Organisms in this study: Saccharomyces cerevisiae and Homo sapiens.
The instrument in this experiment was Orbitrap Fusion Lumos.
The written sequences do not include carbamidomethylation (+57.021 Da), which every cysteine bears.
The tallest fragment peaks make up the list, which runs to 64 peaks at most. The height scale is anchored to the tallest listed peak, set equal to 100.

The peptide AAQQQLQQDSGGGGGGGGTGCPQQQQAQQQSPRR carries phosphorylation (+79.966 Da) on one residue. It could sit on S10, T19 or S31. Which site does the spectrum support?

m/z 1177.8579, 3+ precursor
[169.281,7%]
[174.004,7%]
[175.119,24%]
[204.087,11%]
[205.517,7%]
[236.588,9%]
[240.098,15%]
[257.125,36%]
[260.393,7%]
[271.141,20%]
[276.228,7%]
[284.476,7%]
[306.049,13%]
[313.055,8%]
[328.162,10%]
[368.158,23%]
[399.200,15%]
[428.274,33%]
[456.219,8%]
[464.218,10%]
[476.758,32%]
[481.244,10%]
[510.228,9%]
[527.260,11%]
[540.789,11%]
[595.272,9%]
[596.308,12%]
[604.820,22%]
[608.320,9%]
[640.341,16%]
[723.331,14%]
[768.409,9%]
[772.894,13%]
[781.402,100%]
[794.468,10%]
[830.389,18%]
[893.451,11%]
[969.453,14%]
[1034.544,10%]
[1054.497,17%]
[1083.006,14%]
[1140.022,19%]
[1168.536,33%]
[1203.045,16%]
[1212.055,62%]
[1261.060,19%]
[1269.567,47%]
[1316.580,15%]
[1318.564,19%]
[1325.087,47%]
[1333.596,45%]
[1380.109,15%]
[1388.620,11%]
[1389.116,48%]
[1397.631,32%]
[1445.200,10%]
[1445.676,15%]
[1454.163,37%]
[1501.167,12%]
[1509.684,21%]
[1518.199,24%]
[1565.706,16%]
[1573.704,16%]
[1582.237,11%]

The ions y4 at 595.272, y5 at 723.331 and y13++ at 830.389 fit S31 and not T19. Ion(s) y4 at 595.272, y5 at 723.331 and y13++ at 830.389: match for S31, no match for S10. The position is S31, as in AAQQQLQQDSGGGGGGGGTGCPQQQQAQQQS(ph)PRR.

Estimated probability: 99%
Marked peaks: 781.402 = y13-H3PO4++ | 1212.055 = y25-H3PO4++ | 1333.596 = y27-H3PO4++ | 1454.163 = y29-H3PO4++ | 257.125 = int QQ | 428.274 = y3 | 1168.536 = y24-H3PO4++ | 476.758 = y8-H3PO4++ | 1397.631 = y28-H3PO4++ | 175.119 = y1 | 1518.199 = y30-H3PO4++ | 604.820 = y10-H3PO4++ | 271.141 = b3 | 1261.060 = y25++ | 1318.564 = y26++ | 1140.022 = y23-H3PO4++ | 830.389 = y13++ | 1054.497 = y20-H3PO4++ | 640.341 = b6 | 399.200 = b4 | 723.331 = y5 | 1083.006 = y21-H3PO4++ | 527.260 = b5 | 540.789 = y9-H3PO4++ | 1582.237 = y31-H3PO4++ | 328.162 = int AQQ | 768.409 = b7 | 595.272 = y4 | 510.228 = b5-NH3 | 456.219 = int AQQQ